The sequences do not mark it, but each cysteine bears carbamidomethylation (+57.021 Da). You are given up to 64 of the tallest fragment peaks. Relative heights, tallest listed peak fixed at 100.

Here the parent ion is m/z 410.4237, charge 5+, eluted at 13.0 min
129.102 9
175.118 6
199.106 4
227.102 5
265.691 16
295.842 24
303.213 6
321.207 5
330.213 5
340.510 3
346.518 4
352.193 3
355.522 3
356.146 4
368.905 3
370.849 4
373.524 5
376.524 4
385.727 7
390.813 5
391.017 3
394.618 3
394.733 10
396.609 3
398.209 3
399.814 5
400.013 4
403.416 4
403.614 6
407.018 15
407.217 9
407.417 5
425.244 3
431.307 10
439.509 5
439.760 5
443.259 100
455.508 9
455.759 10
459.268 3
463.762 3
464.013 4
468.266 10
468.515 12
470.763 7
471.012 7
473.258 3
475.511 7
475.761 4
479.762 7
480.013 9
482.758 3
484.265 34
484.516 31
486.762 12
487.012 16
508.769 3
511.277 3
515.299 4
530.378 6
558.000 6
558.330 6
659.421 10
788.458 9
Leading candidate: NDM[Oxidation]KVRKSSTPEEVKKR, 0.99
Modifications: oxidation on M3; Chemical formula: C84H150N28O29S; Theoretical neutral mass: 2047.0844 Da; Bond coverage: 9 of 16; Precursor neutral mass: 2047.082 Da
Peak labels: {"175.12": "y1", "303.21": "y2", "431.31": "y3", "530.38": "y4", "265.69": "y4++", "659.42": "y5", "330.21": "y5++", "788.46": "y6", "394.73": "y6++", "443.26": "y7++", "295.84": "y7+++", "515.30": "y13+++", "558.00": "y14+++", "321.21": "y5-H2O++", "385.73": "y6-H2O++", "407.02": "p-NH3^5", "199.11": "int(TP)", "227.10": "int(PE)", "356.15": "int(PEE)", "459.27": "int(RKSS)", "407.22": "p-NH3^5 iso1", "407.42": "p-NH3^5 iso2", "558.33": "y14+++ iso1"}

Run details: The sample material stems from Homo sapiens. For these spectra the fragmentation method was HCD.